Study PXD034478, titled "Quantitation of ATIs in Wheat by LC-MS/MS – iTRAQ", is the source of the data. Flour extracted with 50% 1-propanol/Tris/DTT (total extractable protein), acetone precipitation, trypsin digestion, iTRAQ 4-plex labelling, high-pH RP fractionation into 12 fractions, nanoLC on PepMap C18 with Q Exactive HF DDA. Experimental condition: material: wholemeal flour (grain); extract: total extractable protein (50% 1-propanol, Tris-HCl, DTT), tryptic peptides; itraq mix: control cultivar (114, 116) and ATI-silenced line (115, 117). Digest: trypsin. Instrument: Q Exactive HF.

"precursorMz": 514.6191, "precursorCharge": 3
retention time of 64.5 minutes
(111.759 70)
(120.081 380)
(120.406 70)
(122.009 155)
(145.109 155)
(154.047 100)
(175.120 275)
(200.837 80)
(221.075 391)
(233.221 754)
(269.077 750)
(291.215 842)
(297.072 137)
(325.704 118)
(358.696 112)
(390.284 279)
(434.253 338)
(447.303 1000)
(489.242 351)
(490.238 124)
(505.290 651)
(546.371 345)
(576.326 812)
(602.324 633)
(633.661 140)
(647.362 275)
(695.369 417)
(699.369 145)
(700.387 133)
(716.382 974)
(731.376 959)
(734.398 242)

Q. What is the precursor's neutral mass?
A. 1540.835 Da, the result of (m/z minus 1.00728) times 3.

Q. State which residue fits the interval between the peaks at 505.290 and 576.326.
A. A residue mass of 71.037, that of alanine (A), matches the observed gap of 71.036.

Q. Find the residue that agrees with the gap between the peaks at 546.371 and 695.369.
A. The step is 148.998; cysteine (C) with methylthio (MMTS) blocking has residue mass 148.997 and matches it.

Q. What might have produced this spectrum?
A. {"(itraq4)-FAAAAASLC(mmts)VGVK(itraq4)": 0.99}

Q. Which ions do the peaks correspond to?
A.
mz,ion
291.215,y(1) +K(itraq4)
390.284,y(2) +V
447.303,y(3) +G
546.371,y(4) +V
695.369,y(5) +C(mmts)
434.253,b(3) +(itraq4)-FAA
505.290,b(4) +A
576.326,b(5) +A
647.362,b(6) +A
734.398,b(7) +S
716.382,b(7)-H2O
120.081,F immonium
145.109,tag ion

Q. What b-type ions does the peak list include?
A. b3, b4, b5, b6 and b7.

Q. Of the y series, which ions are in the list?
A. y1, y2, y3, y4 and y5.